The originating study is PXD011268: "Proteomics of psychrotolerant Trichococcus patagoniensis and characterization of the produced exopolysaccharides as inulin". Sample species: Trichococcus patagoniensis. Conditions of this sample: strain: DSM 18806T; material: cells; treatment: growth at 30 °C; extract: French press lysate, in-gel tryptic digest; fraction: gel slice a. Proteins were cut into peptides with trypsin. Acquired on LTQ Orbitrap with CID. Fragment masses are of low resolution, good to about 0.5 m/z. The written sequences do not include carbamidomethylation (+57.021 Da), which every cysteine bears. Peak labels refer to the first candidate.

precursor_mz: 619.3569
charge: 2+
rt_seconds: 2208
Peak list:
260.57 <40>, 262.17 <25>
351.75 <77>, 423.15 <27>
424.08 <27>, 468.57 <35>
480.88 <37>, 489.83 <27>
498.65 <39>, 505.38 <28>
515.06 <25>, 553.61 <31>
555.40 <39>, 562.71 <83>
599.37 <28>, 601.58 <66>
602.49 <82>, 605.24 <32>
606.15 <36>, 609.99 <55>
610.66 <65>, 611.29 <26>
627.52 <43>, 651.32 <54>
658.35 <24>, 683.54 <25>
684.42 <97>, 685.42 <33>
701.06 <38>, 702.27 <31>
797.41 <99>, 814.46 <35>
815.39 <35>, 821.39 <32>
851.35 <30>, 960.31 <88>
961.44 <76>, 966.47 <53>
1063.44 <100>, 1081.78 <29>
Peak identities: {"b3": 424.08, "y4": 515.06, "y9²⁺": 562.71, "prec-H2O²⁺": 610.66, "prec-NH3²⁺": 611.29, "y6": 701.06, "y7": 814.46, "b9": 1063.44}
Interpretation: LFYLGEALRR
How sure: 0.99
Competing matches: -
Modifications: none; Chemical formula: C58H92N16O14; Calculated mass: 1236.6979 Da; Precursor error: +1.1 ppm; Neutral mass: 1236.699 Da; Residues the ladder does not order: F2-Y3, G5-E6, A7-R9